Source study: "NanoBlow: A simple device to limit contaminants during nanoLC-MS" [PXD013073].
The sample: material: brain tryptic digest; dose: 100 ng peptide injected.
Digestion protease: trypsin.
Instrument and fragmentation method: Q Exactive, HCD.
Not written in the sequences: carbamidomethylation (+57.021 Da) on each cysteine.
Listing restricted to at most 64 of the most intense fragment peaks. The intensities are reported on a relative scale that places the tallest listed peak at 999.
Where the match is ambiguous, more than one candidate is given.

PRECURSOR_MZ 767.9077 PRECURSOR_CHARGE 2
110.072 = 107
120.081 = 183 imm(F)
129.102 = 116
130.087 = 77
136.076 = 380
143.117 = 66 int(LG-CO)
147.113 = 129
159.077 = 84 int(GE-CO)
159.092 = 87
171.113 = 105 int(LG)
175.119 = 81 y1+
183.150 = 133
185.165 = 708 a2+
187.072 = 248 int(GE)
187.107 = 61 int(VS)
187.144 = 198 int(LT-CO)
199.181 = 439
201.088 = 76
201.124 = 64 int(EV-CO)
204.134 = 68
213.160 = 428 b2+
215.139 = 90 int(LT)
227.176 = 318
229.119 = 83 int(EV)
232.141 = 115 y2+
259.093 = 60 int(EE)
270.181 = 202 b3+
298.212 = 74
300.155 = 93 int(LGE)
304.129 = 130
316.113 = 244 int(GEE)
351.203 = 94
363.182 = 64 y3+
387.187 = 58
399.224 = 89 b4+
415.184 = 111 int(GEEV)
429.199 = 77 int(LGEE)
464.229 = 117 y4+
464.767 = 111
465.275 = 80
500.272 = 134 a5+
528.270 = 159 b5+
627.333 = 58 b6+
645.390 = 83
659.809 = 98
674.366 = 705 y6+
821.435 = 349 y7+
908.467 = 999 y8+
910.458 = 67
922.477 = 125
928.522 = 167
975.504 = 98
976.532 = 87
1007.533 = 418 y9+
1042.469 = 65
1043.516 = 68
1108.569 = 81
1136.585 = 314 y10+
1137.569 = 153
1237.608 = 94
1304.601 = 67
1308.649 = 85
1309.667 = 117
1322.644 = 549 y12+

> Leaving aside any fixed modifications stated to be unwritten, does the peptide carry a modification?
No, there is none to report.

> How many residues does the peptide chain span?
Peptide length = 14 residues.

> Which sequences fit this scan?
VLGEEVSFPLTMGR
Estimated probability: 99%

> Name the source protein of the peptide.
cGMP-dependent 3',5'-cyclic phosphodiesterase (Pde2a, Q922S4), residues 277 to 290; number of other genes with the same peptide: 1.

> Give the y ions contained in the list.
y1, y2, y3, y4, y6, y7, y8, y9, y10 and y12.

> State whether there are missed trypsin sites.
There are none.

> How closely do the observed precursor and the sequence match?
Theoretical m/z = 767.9003, thus error = +9.6 ppm.